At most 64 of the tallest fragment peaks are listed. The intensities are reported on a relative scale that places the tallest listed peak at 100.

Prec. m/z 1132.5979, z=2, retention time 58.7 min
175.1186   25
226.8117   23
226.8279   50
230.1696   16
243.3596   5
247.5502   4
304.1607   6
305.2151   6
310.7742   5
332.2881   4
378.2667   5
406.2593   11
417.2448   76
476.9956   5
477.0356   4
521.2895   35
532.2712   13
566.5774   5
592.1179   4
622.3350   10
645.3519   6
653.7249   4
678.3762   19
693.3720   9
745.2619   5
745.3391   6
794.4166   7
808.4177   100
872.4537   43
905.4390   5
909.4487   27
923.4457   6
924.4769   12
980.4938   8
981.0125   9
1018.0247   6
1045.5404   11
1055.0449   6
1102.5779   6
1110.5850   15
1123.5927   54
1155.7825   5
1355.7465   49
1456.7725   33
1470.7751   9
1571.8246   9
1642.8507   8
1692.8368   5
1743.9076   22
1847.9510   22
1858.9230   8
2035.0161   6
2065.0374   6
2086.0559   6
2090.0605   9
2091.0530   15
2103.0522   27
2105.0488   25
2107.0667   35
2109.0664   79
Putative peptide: [TMTpro]-TDTATDK[TMTpro]DYLDIER (confidence 0.99)
Mods: a TMTpro tag on the N-terminus and a TMTpro tag on K7
Chemical formula: C85[13C]14H160N20[15N]4O35
Intensity explained: 64%
Backbone bonds with an ion: 13 of 13
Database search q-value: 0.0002
Neutral mass: 2263.181 Da
Order not shown by the fragments: none
Interpreted peaks: 175.1186 y1, 304.1607 y2, 417.2448 y3, 532.2712 y4, 645.3519 y5, 808.4177 y6, 923.4457 y7, 1355.7465 y8, 678.3762 y8++, 1470.7751 y9, 1571.8246 y10, 1642.8507 y11, 1743.9076 y12, 872.4537 y12++, 1858.9230 y13, 406.2593 b1, 521.2895 b2, 622.3350 b3, 693.3720 b4, 794.4166 b5, 909.4487 b6, 1456.7725 b8, 1847.9510 b11, 924.4769 b11++, 981.0125 b12++, 2090.0605 b13, 1045.5404 b13++, 905.4390 y7-H2O, 378.2667 a1, 1123.5927 parent-H2O++, 305.2151 cleaved tag, 2091.0530 b13 isotope

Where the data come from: Peptides were generated by digestion with trypsin. Instrument used: Orbitrap Fusion Lumos.